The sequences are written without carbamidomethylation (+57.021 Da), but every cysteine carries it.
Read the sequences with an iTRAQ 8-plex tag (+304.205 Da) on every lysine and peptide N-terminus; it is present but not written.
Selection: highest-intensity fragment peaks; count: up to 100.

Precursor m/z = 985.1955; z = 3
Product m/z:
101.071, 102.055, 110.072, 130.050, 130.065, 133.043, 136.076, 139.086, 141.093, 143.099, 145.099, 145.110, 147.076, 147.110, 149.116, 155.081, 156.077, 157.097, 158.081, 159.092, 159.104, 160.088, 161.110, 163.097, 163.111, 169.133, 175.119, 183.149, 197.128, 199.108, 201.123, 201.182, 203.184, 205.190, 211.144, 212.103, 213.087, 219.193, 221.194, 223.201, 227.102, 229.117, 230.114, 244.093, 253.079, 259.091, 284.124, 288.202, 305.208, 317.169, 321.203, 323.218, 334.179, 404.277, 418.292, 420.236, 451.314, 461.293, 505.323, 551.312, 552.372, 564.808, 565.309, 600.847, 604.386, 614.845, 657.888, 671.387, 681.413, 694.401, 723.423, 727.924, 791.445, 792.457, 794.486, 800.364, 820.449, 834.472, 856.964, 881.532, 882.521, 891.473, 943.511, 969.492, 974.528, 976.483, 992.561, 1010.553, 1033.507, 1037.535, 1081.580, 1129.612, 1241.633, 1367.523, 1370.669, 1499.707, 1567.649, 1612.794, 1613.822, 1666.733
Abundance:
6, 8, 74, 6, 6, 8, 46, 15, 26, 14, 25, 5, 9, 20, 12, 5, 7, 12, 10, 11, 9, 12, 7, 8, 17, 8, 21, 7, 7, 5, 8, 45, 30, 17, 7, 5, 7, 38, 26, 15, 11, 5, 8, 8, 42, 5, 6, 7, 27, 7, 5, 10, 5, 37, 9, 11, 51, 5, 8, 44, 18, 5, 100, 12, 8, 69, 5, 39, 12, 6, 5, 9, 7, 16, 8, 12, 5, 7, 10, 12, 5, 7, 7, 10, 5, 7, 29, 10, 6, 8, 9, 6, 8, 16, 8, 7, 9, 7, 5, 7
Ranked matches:
1. VSTIETGHVIIEECAESLETK (prob. 98%)
Theoretical neutral mass: 2952.5575 Da; Cleavages seen: 16 of 20; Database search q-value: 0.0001; Protein match: Talin-1 (C7M84_017128, A0A423SL60); Location: 216-236; Species: Penaeus vannamei; Observed mass: 2952.565 Da; Termini: one end was not made by the enzyme
Peak assignments:
102.055  imm(E)
110.072  imm(H)
133.043  imm(C(cam))
404.277  b1
451.314  y1
552.372  y2
565.309  b8²⁺
614.845  b9²⁺
671.387  b10²⁺
681.413  y3
727.924  b11²⁺
792.457  b12²⁺
794.486  y4
834.472  b5
856.964  b13²⁺
881.532  y5
974.528  b7-H2O
992.561  b7
1010.553  y6
1081.580  y7
1129.612  b8
1241.633  y8
1370.669  y9
1499.707  y10
1612.794  y11

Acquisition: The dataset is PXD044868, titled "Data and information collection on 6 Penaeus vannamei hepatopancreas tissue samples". Material from Penaeus vannamei was analysed. Experimental condition: material: hepatopancreas; treatment: white spot syndrome virus infection; time: 12 h post infection. Protease for the digest: trypsin. The instrument was Q Exactive HF.